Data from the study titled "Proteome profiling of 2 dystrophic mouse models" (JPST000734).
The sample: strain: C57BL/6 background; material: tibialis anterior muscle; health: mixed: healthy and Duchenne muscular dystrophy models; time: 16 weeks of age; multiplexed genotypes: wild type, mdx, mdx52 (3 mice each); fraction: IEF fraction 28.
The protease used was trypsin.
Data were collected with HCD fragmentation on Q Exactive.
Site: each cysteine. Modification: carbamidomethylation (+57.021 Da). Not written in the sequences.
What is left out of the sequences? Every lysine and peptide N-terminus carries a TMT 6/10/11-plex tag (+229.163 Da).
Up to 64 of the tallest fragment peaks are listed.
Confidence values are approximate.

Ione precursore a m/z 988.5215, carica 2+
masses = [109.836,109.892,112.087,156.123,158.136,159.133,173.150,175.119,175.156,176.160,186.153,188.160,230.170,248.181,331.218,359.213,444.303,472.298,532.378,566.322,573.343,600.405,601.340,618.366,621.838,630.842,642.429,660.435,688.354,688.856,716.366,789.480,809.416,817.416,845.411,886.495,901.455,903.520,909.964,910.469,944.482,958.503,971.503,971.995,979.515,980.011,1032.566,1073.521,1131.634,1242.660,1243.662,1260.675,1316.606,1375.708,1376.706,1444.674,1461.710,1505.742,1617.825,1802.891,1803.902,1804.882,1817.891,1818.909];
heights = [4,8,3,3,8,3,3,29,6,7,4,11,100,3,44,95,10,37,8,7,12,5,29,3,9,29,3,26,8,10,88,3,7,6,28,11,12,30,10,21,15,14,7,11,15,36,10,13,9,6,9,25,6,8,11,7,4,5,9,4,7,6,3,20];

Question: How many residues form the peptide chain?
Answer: The peptide is 12 residues long.

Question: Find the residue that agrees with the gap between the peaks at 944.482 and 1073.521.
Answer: With a residue mass of 129.043, glutamate (E) matches the gap of 129.039.

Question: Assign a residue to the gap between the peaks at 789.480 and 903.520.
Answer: The residue mass of asparagine (N) is 114.043, which matches the gap of 114.040.

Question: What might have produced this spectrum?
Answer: ELEN(+0.98)EVENEQKR - 0.99

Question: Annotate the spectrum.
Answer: 175.12 (y1) | 532.38 (y2) | 660.44 (y3) | 789.48 (y4) | 903.52 (y5) | 1032.57 (y6) | 1131.63 (y7) | 566.32 (y7 2+) | 1260.68 (y8) | 630.84 (y8 2+) | 1375.71 (y9) | 688.35 (y9 2+) | 1617.83 (y11) | 809.42 (y11 2+) | 359.21 (b1) | 472.30 (b2) | 601.34 (b3) | 716.37 (b4) | 845.41 (b5) | 944.48 (b6) | 1073.52 (b7) | 1316.61 (b9) | 1444.67 (b10) | 642.43 (y3-H2O) | 886.50 (y5-NH3) | 1242.66 (y8-H2O) | 1243.66 (y8-NH3) | 621.84 (y8-H2O 2+) | 331.22 (a1) | 444.30 (a2) | 573.34 (a3) | 817.42 (a5) | 979.52 (precursor-H2O 2+) | 980.01 (precursor-NH3 2+) | 112.09 (imm R-NH3) | 230.17 (tag ion) | 688.86 (y9 2+ isotope) | 1376.71 (y9 isotope)

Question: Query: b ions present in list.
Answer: b1, b2, b3, b4, b5, b6, b7, b9 and b10.